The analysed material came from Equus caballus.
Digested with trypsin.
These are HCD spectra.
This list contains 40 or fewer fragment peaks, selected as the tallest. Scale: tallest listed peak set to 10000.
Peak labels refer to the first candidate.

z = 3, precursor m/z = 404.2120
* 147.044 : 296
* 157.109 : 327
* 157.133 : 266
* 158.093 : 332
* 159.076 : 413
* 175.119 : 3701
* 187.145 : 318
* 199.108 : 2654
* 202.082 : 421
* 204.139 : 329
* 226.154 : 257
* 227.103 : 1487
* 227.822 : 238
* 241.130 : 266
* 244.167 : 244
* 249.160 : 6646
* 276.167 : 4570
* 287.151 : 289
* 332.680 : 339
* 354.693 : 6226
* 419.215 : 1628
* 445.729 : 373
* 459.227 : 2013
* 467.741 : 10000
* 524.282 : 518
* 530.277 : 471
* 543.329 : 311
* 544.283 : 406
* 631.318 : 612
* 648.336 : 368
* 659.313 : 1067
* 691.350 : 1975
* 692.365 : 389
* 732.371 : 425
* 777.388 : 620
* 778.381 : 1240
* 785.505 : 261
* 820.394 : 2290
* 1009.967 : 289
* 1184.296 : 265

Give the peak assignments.
175.12 [y1 +R], 276.17 [y2 +T], 354.69 [y5++ +FRE], 419.22 [y6++ +E], 467.74 [y7++ +P], 524.28 [y8++ +L], 157.11 [y1-H2O], 158.09 [y1-NH3], 544.28 [y4-NH3], 691.35 [y5-NH3], 820.39 [y6-NH3], 459.23 [b7-H2O++], 249.16 [a2], 199.11 [int(PE-CO)], 227.10 [int(PE)], 659.31 [int(PEFRE)]

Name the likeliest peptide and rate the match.
YLPEFRETR
Match probability: 0.99

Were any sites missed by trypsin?
Total missed: 1 (after R6).

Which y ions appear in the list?
y1, y2, y5, y6, y7 and y8.

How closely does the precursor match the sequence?
m/z (calc) = 404.2120; error = 0.0 ppm.

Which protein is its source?
Uroporphyrinogen decarboxylase (UROD, A0A9L0RYH1), residues 81 to 89.